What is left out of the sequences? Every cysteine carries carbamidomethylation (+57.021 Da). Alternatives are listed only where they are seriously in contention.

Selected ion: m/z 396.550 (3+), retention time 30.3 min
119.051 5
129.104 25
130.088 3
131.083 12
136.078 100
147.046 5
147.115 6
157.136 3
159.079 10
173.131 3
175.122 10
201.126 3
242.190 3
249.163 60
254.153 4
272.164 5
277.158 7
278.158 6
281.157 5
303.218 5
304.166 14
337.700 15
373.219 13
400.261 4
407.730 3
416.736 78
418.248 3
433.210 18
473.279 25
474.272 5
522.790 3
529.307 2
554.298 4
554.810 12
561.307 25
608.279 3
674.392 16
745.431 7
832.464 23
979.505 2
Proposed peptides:
* [Gln->pyro-Glu]-QQFAQAIDKR (high)
PTMs: cyclisation to pyroglutamate on the N-terminus | Molecular formula: C52H82N16O16 | Intensity explained: 3% | Cleavages seen: 3 of 9 | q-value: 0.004 | Neutral mass: 1186.628 Da
Fragment annotation: 175.122 is y1; 303.218 is y2; 418.248 is y3

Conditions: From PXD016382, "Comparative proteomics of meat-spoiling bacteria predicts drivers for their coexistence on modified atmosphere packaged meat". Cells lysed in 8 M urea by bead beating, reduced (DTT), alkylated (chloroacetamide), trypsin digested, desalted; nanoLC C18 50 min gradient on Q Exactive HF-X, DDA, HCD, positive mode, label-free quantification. Conditions of this sample: material: bacterial cells; medium: meat simulation medium; time: exponential growth phase. Cleavage enzyme: trypsin. Which instrument and fragmentation? Q Exactive HF-X and HCD.